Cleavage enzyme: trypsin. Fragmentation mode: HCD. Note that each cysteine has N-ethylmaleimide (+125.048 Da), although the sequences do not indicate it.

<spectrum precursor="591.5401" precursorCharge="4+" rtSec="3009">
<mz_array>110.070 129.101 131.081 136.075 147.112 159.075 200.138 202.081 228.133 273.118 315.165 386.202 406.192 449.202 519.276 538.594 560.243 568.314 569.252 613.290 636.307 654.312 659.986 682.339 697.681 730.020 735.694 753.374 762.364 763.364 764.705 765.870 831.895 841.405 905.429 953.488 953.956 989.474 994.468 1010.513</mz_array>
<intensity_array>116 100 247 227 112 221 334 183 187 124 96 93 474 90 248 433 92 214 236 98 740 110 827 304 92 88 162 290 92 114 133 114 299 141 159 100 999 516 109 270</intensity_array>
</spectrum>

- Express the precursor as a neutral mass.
  (m/z − 1.00728) × 4 = 2362.131 Da.

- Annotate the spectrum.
  y1 at 147.112 | y4 at 406.192 | y5 at 519.276 | y6 at 682.339 | y7 at 753.374 | y9 at 953.488 | y10 at 1010.513 | y14^2+ at 763.364 | y15^2+ at 831.895 | y16^2+ at 905.429 | y17^2+ at 953.956 | y17^3+ at 636.307 | y18^2+ at 989.474 | y18^3+ at 659.986 | y19^3+ at 697.681 | y20^3+ at 735.694 | y21^3+ at 764.705 | b2 at 159.075 | b3 at 273.118 | b4 at 386.202 | b11^2+ at 613.290 | b16^2+ at 841.405 | y1-18 at 129.101 | a2 at 131.081 | internal NI-28 at 200.138 | internal SN at 202.081 | internal NI at 228.133 | internal SNI at 315.165 | immonium H at 110.070 | immonium Y at 136.075

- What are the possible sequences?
  ASNIAPFHYSHQGSLAYIGSDK - 99%

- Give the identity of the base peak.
  The signal at m/z 953.956 corresponds to y17^2+, namely the last 17 residues (PFHYSHQGSLAYIGSDK), charge 2+.